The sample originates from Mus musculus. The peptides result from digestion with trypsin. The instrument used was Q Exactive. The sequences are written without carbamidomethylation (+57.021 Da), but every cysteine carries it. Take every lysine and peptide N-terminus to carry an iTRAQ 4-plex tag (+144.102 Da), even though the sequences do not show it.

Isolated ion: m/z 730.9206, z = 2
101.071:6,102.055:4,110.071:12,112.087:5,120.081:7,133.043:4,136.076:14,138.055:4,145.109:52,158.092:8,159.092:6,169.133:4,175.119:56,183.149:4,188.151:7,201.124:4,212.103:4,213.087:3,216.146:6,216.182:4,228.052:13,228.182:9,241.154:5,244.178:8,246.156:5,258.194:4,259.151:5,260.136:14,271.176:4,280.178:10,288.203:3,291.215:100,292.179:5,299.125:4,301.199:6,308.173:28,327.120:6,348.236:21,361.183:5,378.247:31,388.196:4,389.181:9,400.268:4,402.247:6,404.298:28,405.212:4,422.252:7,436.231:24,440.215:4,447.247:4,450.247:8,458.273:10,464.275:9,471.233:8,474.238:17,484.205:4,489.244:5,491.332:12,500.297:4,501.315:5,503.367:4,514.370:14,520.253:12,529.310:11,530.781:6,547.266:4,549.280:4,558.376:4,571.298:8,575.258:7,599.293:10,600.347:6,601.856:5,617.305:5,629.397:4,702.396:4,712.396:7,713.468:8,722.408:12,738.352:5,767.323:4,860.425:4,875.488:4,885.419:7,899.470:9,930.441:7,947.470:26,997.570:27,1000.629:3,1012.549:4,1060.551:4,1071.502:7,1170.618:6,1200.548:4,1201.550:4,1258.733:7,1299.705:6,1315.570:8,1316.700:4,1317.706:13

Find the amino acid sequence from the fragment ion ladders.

The 2+ precursor at m/z 730.9206 corresponds to a neutral mass of 1459.827 Da.

y series | from C-terminus | start H2O + H+ (19.018):
y1 175.119: +156.101 = R
y2 288.203: +113.084 = L/I
y4 514.370: +226.167 = a mass that would fit L/I + L/I
y5 629.397: +115.027 = D
y 997.570: +368.173 = a gap of unknown composition
From the final y ion to the full peptide (MH+): 463.26 = tentatively R + Y, after taking off the terminal +144.10, order unknown

Series: b; read from: N-terminus; start: a proton (1.007):
b1 308.173: +307.166 = Y with the terminal +144.10
b2 464.275: +156.102 = R
b 947.470: +483.195 = a gap of unknown composition
b 1060.551: +113.081 = L/I
What remains between the final b ion and the whole peptide (MH+, less water)? 382.27 = a gap of unknown composition

Joining the ladders at b 1060.551 and y 288.203: 113.09 = L/I

So far the sequence reads YR<gap 368.173>DLLLR, with masses in place of the unread parts. Mass does not tell L from I, so L stands for either.

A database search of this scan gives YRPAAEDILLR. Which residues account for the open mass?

PAAE weighs 368.170, for the gap of 368.173.
Its calculated mass is 1459.827 Da, and the precursor gives 1459.827.

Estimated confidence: almost certain, 99%
Explained peaks: 175.119 (y1+) | 145.109 (cleaved tag) | 308.173 (b1+) | 997.570 (y9+) | 947.470 (b7+) | 474.238 (b7++) | 514.370 (y4+) | 136.076 (Imm-Y) | 722.408 (precursor-NH3++) | 280.178 (a1+) | 464.275 (b2+) | 158.092 (y1-NH3+) | 930.441 (b7-NH3+) | 530.781 (b8++) | 112.087 (Imm-R-NH3) | 447.247 (b2-NH3+) | 271.176 (y2-NH3+) | 629.397 (y5+) | 102.055 (Imm-E) | 484.205 (int PAAED) | 1060.551 (b8+) | 288.203 (y2+)